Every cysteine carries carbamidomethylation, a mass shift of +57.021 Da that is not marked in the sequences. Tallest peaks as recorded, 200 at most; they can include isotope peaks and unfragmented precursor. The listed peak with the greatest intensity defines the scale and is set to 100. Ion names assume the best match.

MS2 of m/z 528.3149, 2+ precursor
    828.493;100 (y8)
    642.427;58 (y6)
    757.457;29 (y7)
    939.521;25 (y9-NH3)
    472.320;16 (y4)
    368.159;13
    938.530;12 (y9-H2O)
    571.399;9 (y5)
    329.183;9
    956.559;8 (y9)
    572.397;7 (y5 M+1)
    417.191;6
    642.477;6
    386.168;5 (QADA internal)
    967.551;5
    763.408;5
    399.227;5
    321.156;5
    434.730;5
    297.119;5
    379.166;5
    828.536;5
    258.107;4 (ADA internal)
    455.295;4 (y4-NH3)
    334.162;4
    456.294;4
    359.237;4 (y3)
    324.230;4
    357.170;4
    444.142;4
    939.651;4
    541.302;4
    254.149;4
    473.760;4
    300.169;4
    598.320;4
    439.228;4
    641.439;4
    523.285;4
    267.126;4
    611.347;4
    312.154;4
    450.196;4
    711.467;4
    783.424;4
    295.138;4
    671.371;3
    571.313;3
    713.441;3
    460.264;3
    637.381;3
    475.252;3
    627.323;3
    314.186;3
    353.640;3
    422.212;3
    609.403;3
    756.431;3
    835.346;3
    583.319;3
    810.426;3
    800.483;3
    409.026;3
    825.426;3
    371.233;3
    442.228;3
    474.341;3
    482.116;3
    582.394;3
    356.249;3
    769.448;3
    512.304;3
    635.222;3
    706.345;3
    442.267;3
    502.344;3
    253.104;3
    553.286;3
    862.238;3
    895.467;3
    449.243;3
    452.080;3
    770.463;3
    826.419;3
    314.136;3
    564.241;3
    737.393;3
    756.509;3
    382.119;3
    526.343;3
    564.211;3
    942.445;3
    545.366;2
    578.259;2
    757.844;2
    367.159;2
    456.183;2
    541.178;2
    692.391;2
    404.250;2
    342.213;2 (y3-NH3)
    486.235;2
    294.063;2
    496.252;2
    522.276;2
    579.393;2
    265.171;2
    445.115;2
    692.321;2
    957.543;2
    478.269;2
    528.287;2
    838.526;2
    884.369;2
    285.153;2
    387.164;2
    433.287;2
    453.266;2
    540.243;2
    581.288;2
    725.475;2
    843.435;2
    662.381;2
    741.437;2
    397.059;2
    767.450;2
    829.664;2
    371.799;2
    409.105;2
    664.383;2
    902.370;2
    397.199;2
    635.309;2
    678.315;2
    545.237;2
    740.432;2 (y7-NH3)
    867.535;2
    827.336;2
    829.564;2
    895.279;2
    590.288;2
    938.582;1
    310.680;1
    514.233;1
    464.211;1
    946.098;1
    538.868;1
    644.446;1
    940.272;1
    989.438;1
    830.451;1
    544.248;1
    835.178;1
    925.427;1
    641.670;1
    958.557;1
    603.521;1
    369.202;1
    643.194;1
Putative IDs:
* VQADAVLALR: 99%
Formula: C46H82N14O14
Monoisotopic mass: 1054.6135 Da
Bond coverage: 7 of 9
Residues whose order the peaks leave open: A8-R10

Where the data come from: Protein digestion was performed with trypsin. Spectra were acquired on timsTOF Pro.